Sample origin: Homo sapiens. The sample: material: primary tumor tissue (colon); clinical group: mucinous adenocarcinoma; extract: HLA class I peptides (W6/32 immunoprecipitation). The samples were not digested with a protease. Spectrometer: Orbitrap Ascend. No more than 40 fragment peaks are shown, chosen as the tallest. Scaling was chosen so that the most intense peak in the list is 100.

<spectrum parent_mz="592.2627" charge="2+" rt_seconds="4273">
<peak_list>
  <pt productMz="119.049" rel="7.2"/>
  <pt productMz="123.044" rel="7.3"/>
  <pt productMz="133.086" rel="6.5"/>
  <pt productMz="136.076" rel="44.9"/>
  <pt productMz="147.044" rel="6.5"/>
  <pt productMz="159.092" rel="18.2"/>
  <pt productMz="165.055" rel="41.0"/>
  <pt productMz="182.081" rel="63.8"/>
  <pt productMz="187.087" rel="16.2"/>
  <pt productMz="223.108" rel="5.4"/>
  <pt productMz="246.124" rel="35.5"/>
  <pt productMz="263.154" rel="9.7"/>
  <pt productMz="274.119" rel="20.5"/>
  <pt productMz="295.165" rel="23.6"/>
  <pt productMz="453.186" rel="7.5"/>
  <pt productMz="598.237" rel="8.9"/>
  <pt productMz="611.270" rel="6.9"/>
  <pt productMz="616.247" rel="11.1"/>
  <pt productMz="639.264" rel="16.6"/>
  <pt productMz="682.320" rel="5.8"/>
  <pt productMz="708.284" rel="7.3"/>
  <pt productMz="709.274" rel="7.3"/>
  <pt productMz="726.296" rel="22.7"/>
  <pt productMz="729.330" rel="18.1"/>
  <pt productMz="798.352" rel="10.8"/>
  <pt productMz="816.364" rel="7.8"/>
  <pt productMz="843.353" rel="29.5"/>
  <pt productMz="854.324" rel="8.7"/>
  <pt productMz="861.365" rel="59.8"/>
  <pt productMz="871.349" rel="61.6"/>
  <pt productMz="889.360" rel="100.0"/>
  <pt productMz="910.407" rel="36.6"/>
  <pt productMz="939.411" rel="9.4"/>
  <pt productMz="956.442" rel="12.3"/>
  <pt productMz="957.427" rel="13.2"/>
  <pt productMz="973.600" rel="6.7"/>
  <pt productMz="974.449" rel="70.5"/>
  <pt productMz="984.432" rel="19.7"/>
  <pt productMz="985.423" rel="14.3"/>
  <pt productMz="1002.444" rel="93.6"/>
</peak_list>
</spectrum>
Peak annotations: imm Y at 136.076, imm W at 159.092, y1+ at 182.081, a2+ at 246.124, b2+ at 274.119, y2+ at 295.165, int. NNHS at 453.186, a5+ at 611.270, b5+ at 639.264, y5+ at 682.320, b6-H2O+ at 708.284, b6-NH3+ at 709.274, b6+ at 726.296, a7+ at 861.365, b7-H2O+ at 871.349, b7+ at 889.360, y7+ at 910.407, a8+ at 974.449, b8-H2O+ at 984.432, b8-NH3+ at 985.423, b8+ at 1002.444
Peptide: SWNNHSYLY
Probability correct: 99%
Chemical formula: C55H70N14O16 | Calculated monoisotopic mass: 1182.5094 Da | Matched intensity: 76% | Bond coverage: 6 of 8 | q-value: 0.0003 | Taxon: Homo sapiens | Observed mass: 1182.511 Da